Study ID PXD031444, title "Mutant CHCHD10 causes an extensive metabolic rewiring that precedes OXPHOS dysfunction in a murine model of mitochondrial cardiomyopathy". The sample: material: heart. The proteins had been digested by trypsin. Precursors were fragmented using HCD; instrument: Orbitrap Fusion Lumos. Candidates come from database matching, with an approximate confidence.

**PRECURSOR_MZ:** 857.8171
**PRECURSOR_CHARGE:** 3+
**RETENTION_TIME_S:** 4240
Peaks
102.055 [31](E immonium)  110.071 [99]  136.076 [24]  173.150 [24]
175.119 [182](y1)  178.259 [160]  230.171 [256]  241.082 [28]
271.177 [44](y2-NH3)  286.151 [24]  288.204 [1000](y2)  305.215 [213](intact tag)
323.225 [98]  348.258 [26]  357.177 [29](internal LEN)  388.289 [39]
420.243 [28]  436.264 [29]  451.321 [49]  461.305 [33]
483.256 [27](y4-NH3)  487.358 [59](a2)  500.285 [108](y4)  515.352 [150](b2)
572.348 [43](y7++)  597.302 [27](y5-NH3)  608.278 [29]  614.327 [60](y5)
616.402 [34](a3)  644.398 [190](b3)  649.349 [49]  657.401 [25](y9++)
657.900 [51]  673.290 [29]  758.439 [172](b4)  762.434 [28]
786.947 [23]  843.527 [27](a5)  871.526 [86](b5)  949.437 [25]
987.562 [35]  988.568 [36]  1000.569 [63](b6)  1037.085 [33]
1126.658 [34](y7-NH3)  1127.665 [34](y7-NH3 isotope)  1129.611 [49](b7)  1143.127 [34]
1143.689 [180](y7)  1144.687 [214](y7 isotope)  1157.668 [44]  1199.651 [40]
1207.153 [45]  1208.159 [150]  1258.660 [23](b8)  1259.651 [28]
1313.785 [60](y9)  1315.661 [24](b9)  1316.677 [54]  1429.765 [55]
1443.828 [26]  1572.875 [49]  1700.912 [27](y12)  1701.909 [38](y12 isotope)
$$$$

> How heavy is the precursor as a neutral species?
Subtract 1.00728 from the m/z and multiply the result by 3: 2570.429 Da.

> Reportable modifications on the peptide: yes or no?
Yes, namely a TMTpro tag on the N-terminus and a TMTpro tag on K12.

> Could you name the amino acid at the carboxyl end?
R, arginine.

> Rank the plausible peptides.
(+304.21)-PLENLEEEGLPK(+304.21)NPDLR
ID confidence: near certain, 99%
Lower-ranked matches: n/a

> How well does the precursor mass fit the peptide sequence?
Referenced to the computed m/z of 857.8140, the error is +3.6 ppm.

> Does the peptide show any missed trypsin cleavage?
1 missed, following K12.

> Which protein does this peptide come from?
26S proteasome non-ATPase regulatory subunit 6 (Psmd6, Q99JI4), residues 2 to 18.